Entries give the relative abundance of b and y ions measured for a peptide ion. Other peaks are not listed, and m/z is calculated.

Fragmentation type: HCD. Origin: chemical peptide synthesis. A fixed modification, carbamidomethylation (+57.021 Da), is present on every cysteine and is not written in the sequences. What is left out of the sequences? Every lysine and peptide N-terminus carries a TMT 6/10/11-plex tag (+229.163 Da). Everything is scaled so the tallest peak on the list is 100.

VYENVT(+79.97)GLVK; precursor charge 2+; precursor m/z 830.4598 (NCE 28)
329.239|56 (b1+)
376.276|94 (y1+)
475.344|36 (y2+)
492.302|25 (b2+)
588.428|8 (y3+)
621.345|28 (b3+)
645.450|100 (y4+)
826.464|4 (y5+)
834.456|23 (b5+)
1185.575|9 (b8+)
1284.644|8 (b9+)
1331.681|5 (y9+)

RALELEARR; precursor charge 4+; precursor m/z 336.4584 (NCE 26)
166.114|1 (y2++)
175.119|17 (y1+)
193.639|5 (b1++)
201.632|100 (y3++)
229.158|2 (b2++)
266.154|2 (y4++)
285.700|4 (b3++)
322.696|17 (y5++)
331.220|1 (y2+)
350.221|42 (b4++)
387.217|20 (y6++)
390.238|8 (b8+++)
406.763|17 (b5++)
443.759|10 (y7++)
471.285|62 (b6++)
479.277|7 (y8++)
506.803|3 (b7++)
531.300|2 (y4+)
699.435|7 (b4+)
812.519|3 (b5+)

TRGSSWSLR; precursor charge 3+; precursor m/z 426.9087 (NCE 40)
175.119|100 (y1+)
244.163|5 (b2++)
272.674|4 (b3++)
288.203|9 (y2+)
316.190|2 (b4++)
331.218|6 (b1+)
359.706|6 (b5++)
375.235|30 (y3+)
452.746|4 (b6++)
474.754|2 (y8++)
496.262|9 (b7++)
561.314|19 (y4+)
648.346|9 (y5+)
718.405|5 (b5+)
735.378|4 (y6+)
792.400|12 (y7+)
904.484|2 (b6+)
948.501|2 (y8+)
991.516|2 (b7+)

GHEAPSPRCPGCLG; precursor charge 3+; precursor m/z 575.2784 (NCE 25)
189.123|17 (y2+)
212.629|1 (b2++)
277.150|17 (b3++)
312.669|38 (b4++)
349.154|2 (y3+)
361.195|3 (b5++)
404.711|8 (b6++)
424.251|4 (b2+)
458.710|4 (y8++)
531.288|2 (b8++)
550.752|44 (y10++)
553.293|10 (b3+)
586.271|2 (y11++)
611.303|8 (b9++)
624.330|37 (b4+)
688.341|17 (b11++)
768.356|100 (b12++)
808.415|2 (b6+)
824.898|1 (b13++)
916.413|10 (y8+)
1003.445|4 (y9+)
1100.498|19 (y10+)

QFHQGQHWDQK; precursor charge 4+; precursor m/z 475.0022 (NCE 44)
120.081|24 (imm. F)
321.682|13 (b3++)
358.229|100 (b1+)
376.276|61 (y1+)
385.711|27 (b4++)
414.222|31 (b5++)
471.753|5 (y5++)
478.251|14 (b6++)
504.334|61 (y2+)
505.297|65 (b2+)
546.780|6 (b7++)
564.293|2 (y7++)
619.361|46 (y3+)
642.356|32 (b3+)
770.415|7 (b4+)
805.441|15 (y4+)
827.436|9 (b5+)
955.495|10 (b6+)

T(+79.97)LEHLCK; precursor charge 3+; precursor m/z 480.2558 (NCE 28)
268.657|6 (y2++)
325.199|24 (y3++)
376.276|31 (y1+)
393.728|29 (y4++)
395.689|73 (b4++)
411.184|7 (b1+)
452.231|14 (b5++)
458.250|4 (y5++)
514.792|8 (y6++)
532.246|3 (b6++)
536.306|100 (y2+)
649.390|42 (y3+)
653.311|22 (b3+)
790.370|12 (b4+)

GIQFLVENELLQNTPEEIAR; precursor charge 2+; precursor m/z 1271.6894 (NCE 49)
175.119|32 (y1+)
246.156|8 (y2+)
287.192|95 (b1+)
359.240|12 (y3+)
400.276|65 (b2+)
488.283|12 (y4+)
528.334|100 (b3+)
617.325|2 (y5+)
675.403|55 (b4+)
714.378|13 (y6+)
788.487|33 (b5+)
815.426|2 (y7+)
887.555|13 (b6+)
929.469|2 (y8+)
1016.598|7 (b7+)
1057.527|1 (y9+)
1130.641|4 (b8+)
1170.611|1 (y10+)
1259.683|3 (b9+)
1283.695|2 (y11+)

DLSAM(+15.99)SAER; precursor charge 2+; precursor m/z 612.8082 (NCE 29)
175.119|100 (y1+)
304.162|4 (y2+)
345.197|52 (b1+)
375.199|12 (y3+)
458.281|17 (b2+)
462.231|10 (y4+)
545.313|17 (b3+)
616.350|20 (b4+)
680.303|2 (y6+)
763.386|8 (b5+)
767.335|6 (y7+)
850.418|5 (b6+)
880.419|9 (y8+)
921.455|6 (b7+)
1050.497|12 (b8+)

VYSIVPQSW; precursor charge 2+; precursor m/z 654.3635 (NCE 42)
205.097|17 (y1+)
292.129|9 (y2+)
329.239|25 (b1+)
420.188|2 (y3+)
492.302|25 (b2+)
517.241|4 (y4+)
579.334|100 (b3+)
692.418|63 (b4+)
791.486|30 (b5+)

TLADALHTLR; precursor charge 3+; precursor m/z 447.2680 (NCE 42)
175.119|54 (y1+)
263.658|25 (y4++)
288.203|16 (y2+)
320.200|1 (y5++)
331.218|40 (b1+)
389.251|49 (y3+)
444.302|37 (b2+)
515.339|22 (b3+)
526.310|33 (y4+)
630.366|100 (b4+)
639.394|5 (y5+)
701.403|17 (b5+)
710.431|4 (y6+)
814.487|1 (b6+)
825.458|1 (y7+)

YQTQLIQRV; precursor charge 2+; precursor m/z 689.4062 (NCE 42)
118.086|2 (y1+)
258.169|2 (y4++)
274.187|13 (y2+)
393.234|51 (b1+)
402.246|13 (y3+)
493.293|10 (y8++)
515.330|11 (y4+)
521.292|47 (b2+)
622.340|35 (b3+)
628.414|8 (y5+)
630.867|7 (b8++)
750.398|100 (b4+)
756.473|9 (y6+)
857.520|13 (y7+)
863.482|58 (b5+)
976.567|15 (b6+)
985.579|16 (y8+)
1104.625|10 (b7+)

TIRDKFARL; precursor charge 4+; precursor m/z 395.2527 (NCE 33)
132.102|12 (y1+)
288.203|6 (y2+)
300.705|23 (b3++)
331.218|81 (b1+)
358.219|47 (b4++)
359.240|37 (y3+)
378.903|12 (y7+++)
407.257|33 (b6+++)
416.598|16 (y8+++)
430.936|59 (b7+++)
432.287|56 (y5++)
444.302|49 (b2+)
482.970|4 (b8+++)
489.800|100 (y6++)
506.309|56 (y4+)
645.900|7 (b7++)

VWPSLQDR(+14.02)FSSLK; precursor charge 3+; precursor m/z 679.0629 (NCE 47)
329.239|100 (b1+)
376.276|43 (y1+)
489.360|14 (y2+)
490.808|12 (y6++)
515.318|43 (b2+)
576.392|15 (y3+)
663.424|24 (y4+)
699.403|19 (b4+)
760.935|10 (y11++)
810.492|17 (y5+)
812.487|6 (b5+)
830.456|6 (b12++)
853.975|4 (y12++)
980.609|2 (y6+)
1055.572|3 (b7+)
1520.863|5 (y11+)
1706.943|3 (y12+)